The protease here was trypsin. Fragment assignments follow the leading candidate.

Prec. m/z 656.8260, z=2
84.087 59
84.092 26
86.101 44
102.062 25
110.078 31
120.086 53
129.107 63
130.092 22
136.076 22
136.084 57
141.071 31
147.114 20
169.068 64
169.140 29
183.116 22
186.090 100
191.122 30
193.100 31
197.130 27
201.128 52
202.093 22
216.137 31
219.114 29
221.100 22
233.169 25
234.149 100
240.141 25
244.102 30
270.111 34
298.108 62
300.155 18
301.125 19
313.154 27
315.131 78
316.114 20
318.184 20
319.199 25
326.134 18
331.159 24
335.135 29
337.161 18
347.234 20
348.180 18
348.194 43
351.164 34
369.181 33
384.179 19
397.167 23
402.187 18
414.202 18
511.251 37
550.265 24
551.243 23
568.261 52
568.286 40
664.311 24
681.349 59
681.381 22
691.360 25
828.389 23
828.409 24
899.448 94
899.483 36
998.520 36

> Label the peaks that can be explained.
y1 +K 147.114
y2 +S 234.149
y3 +N 348.194
y4 +Y 511.251
y5 +G 568.261
y6 +L 681.349
y7 +F 828.409
y8 +A 899.448
y9 +V 998.520
b2 +AN 186.090
b3 +E 315.131
b4 +V 414.202
y2-H2O 216.137
y3-NH3 331.159
y5-H2O 550.265
y5-NH3 551.243
y6-NH3 664.311
b2-NH3 169.068
b3-NH3 298.108
b4-NH3 397.167
internal AF-CO 191.122
internal AF 219.114
internal EVA 300.155
internal VAF 318.184
internal GYN 335.135
imm. Y 136.076

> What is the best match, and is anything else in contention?
#1 ANEVAFLGYNSK: near certain, 99%

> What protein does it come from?
phosphoglycolate phosphatase (AM496_04235, A0ABD4B5U6, Helicobacter pylori), residues 181 to 192 (not unique: other genes encoding it, 17).

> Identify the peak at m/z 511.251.
The ion at m/z 511.251 is y4, corresponding to the last 4 residues (YNSK), charge 1+.